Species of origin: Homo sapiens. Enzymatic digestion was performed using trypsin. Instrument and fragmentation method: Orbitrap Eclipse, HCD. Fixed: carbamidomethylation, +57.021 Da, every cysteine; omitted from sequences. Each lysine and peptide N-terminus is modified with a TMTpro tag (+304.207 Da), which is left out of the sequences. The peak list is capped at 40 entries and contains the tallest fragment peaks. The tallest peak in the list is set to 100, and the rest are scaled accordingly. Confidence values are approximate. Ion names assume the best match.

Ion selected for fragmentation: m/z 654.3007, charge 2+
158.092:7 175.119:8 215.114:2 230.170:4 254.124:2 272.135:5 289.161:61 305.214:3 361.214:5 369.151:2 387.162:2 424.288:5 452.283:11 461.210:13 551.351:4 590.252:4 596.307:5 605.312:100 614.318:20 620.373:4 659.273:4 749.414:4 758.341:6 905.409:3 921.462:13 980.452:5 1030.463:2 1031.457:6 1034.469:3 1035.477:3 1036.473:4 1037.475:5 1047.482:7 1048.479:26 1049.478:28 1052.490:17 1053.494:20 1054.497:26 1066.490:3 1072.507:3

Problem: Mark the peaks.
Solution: {"precursor-H3PO4(2+)": 605.312, "y3": 289.161, "b6-H3PO4": 921.462, "y5": 461.210, "b1": 452.283, "y1": 175.119, "y1-NH3": 158.092, "y8-H3PO4": 758.341, "y3-NH3": 272.135, "a1": 424.288, "b4-H3PO4": 749.414, "b2": 551.351, "y6": 590.252, "y7-H3PO4": 659.273, "b3-H3PO4": 620.373, "tag ion": 305.214, "y2-NH3": 215.114, "y4-NH3": 387.162}

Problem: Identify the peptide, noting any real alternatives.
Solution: {"FVS(ph)EGDGGR": "confident, 99%"}

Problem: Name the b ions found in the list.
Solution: b1 and b2.